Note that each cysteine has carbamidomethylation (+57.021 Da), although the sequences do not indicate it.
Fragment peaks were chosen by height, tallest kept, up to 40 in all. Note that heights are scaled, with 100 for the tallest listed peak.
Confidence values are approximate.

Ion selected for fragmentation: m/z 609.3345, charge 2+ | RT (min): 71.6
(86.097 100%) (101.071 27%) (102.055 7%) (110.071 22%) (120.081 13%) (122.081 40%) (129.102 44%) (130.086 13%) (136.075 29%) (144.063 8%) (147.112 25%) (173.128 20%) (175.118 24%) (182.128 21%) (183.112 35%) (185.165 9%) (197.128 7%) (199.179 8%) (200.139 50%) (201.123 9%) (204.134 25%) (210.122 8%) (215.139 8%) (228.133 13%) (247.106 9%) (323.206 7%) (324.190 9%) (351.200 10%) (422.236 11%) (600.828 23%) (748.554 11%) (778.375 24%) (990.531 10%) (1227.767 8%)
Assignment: QVLVNNQAFGK 0.99
Modifications: none | Elemental formula: C54H88N16O16 | Calculated mass: 1216.6564 Da | Precursor mass error: -1.6 ppm | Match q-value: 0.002 | Neutral mass: 1216.654 Da | Order not fixed by the main ion series: Q1-V2, L3-V4, N5-Q7
Ions assigned: 86.097 -> imm L/I | 200.139 -> a_2 | 129.102 -> y_1-H2O | 101.071 -> a_1 | 204.134 -> y_2 | 147.112 -> y_1 | 778.375 -> y_7 | 130.086 -> y_1-NH3 | 120.081 -> imm F | 228.133 -> b_2 | 422.236 -> y_4 | 351.200 -> y_3 | 990.531 -> y_9 | 324.190 -> b_3-NH3 | 210.122 -> b_2-H2O | 323.206 -> b_3-H2O

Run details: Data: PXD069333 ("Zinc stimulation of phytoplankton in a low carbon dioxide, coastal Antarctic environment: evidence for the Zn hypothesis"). Protein cleavage by trypsin. Which instrument? Orbitrap Fusion.